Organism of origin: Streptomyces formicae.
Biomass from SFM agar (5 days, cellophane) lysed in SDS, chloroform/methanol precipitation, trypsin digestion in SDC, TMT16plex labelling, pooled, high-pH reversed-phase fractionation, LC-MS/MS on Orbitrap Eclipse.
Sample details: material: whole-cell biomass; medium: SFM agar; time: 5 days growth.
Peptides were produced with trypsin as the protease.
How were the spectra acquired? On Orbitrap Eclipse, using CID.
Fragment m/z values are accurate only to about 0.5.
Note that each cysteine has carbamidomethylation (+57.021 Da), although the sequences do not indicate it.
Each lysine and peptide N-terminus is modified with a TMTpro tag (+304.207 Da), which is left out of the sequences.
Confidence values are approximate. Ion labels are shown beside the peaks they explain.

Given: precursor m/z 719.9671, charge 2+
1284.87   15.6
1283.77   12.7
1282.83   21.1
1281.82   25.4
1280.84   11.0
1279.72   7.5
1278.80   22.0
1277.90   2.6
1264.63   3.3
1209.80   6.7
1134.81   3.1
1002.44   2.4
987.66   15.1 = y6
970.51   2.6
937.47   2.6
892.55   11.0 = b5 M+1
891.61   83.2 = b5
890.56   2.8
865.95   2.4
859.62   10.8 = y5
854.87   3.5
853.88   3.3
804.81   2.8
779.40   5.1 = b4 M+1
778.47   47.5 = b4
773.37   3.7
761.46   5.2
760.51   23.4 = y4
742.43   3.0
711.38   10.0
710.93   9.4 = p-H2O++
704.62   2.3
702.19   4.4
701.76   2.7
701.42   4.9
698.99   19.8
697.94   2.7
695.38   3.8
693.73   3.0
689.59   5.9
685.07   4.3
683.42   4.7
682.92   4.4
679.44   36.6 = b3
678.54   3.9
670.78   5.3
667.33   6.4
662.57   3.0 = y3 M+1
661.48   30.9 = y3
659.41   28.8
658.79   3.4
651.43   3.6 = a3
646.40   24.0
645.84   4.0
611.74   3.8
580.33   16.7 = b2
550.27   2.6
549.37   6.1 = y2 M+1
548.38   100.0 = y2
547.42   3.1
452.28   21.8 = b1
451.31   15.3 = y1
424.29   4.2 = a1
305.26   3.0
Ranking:
1. FQVVLPK - 0.99
Formula: C57[13C]14H117N11[15N]4O15
Theoretical neutral mass: 1437.9205 Da
Error: -0.6 ppm
Intensity explained: 58%
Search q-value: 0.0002
Species: Streptomyces formicae
Precursor neutral mass: 1437.920 Da
Residues whose order the peaks leave open: none